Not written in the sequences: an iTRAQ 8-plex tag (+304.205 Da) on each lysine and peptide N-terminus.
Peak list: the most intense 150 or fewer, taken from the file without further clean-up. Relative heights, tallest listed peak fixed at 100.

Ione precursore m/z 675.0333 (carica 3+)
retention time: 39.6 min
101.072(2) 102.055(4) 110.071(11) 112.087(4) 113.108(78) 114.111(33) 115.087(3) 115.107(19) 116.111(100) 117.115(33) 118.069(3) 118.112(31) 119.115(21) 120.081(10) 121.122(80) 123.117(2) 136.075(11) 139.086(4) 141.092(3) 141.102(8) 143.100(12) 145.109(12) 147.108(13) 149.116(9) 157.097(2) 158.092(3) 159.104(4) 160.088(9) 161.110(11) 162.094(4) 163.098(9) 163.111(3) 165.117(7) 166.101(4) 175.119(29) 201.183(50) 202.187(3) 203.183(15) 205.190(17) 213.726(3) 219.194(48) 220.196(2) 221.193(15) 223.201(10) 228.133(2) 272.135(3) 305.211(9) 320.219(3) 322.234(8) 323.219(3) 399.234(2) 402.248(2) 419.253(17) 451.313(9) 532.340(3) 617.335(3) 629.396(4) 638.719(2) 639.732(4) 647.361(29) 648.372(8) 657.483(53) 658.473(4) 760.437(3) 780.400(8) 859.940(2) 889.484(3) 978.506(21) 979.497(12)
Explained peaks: 175.119 -> y(1) +R; 402.248 -> y(3) +LN; 617.335 -> y(5) +TN; 780.400 -> y(6) +Y; 978.506 -> y(8) +PT; 419.253 -> b(1) +N; 532.340 -> b(2) +L; 647.361 -> b(3) +D; 760.437 -> b(4) +I; 889.484 -> b(5) +E; 158.092 -> y(1)-NH3; 272.135 -> y(2)-NH3; 399.234 -> internal IER; 102.055 -> E immonium; 112.087 -> R-NH3 immonium; 136.075 -> Y immonium; 305.211 -> intact tag; 113.108 -> reporter; 114.111 -> reporter; 115.107 -> reporter; 116.111 -> reporter; 117.115 -> reporter; 118.112 -> reporter; 119.115 -> reporter; 121.122 -> reporter
Leading candidate: NLDIERPTYTNLNR
Certainty: secure
Modified residues: only the fixed ones
Formula: C80[13C]7H143N26[15N]O28
Error: -1.0 ppm
Explained intensity: 56%
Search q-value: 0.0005
Observed mass: 2022.078 Da
Residues the ladder does not order: P7-T8, T10-N11, L12-N13

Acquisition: Organism of origin: Acanthochromis polyacanthus. The study examines how elevated CO2 (short-term, long-term developmental and inter-generational exposure) affects the brain proteome of 5-week-old juvenile spiny damselfish whose parents were either behaviourally sensitive or tolerant to elevated CO2. Pools of three brains per treatment and parental phenotype were labelled with iTRAQ 8-plex, giving two experiments (two family lines) each mixing four CO2 treatments for two parental phenotypes. For digestion, trypsin was used. Mass spectrometer used: Q Exactive HF.